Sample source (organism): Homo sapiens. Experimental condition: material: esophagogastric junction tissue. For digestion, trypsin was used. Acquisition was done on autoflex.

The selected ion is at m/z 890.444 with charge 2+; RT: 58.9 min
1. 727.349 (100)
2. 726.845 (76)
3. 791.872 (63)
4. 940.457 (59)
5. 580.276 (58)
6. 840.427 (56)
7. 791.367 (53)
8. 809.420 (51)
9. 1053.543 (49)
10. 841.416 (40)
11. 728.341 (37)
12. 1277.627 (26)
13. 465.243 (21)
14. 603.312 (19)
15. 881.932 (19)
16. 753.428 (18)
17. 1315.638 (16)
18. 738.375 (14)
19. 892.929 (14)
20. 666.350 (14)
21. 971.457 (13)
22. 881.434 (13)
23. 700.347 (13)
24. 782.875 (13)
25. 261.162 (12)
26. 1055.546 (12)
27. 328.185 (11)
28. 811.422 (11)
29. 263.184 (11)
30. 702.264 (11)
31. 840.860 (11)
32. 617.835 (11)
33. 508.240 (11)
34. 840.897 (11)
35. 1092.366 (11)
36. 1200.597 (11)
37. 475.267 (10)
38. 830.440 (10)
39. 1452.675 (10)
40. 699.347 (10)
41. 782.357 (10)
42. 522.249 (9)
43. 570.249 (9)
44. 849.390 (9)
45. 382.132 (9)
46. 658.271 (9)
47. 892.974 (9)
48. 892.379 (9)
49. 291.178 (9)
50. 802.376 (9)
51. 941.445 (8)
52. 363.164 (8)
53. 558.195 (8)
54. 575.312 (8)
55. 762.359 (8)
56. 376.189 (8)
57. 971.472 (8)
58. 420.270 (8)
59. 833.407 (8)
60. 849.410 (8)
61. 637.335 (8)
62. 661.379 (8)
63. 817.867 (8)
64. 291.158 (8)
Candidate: VVEHDFIMATYLADR, probability 99%
Chemical formula: C80H122N20O24S
Calculated mass: 1778.8662 Da
Bonds covered: 10 of 14
Protein: ATP-binding cassette sub-family E member 1 (ABCE1, P61221)
Location: 517-531
Taxon: Homo sapiens
Neutral mass: 1778.873 Da
Order not shown by the fragments: Y11-R15
Identified fragments:
m/z 261.162: int(FI)
m/z 328.185: b3
m/z 376.189: int(DFI)
m/z 465.243: b4
m/z 580.276: b5
m/z 637.335: y5
m/z 699.347: a6
m/z 726.845: y12++
m/z 727.349: b6
m/z 738.375: y6
m/z 782.357: y13-H2O++
m/z 791.367: y13++
m/z 791.872: y13++ 13C
m/z 809.420: y7
m/z 840.427: b7
m/z 840.897: y14++
m/z 881.434: precursor-H2O++
m/z 881.932: precursor-NH3++
m/z 940.457: y8
m/z 971.472: b8
m/z 1053.543: y9
m/z 1200.597: y10
m/z 1315.638: y11
m/z 1452.675: y12